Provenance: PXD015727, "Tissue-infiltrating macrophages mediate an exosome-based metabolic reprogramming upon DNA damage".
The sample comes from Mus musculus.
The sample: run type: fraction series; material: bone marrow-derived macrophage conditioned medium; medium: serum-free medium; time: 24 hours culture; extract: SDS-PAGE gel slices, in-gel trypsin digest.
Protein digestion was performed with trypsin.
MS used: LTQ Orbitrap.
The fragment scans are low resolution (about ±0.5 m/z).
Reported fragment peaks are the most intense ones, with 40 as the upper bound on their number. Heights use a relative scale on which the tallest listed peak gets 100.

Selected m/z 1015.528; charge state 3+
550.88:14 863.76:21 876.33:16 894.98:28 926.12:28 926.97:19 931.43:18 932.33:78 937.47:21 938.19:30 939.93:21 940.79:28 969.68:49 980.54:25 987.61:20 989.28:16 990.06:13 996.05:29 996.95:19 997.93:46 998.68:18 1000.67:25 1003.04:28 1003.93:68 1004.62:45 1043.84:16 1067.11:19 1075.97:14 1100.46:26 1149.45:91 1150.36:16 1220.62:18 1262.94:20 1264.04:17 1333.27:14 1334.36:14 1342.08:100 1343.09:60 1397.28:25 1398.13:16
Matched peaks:
ion	m/z
y25++	1342.08
y21++	1149.45
y18++ or b18++	969.68
y25+++	894.98
b17++	926.12
a9 or y27-H2O+++	980.54
y8	937.47
y23++	1262.94
y20++	1075.97
Possible sequences: {"SFQGTNLFLVAVHELGHSLGLQHSNNPK": 0.90}
Mods: none
Theoretical neutral mass: 3043.5628 Da
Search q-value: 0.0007
Protein's organism: Mus musculus
Measured neutral mass: 3043.562 Da
Order not shown by the fragments: S1-Q3, G4-T5, N6-L7, L9-H17, S18-G20, L21-K28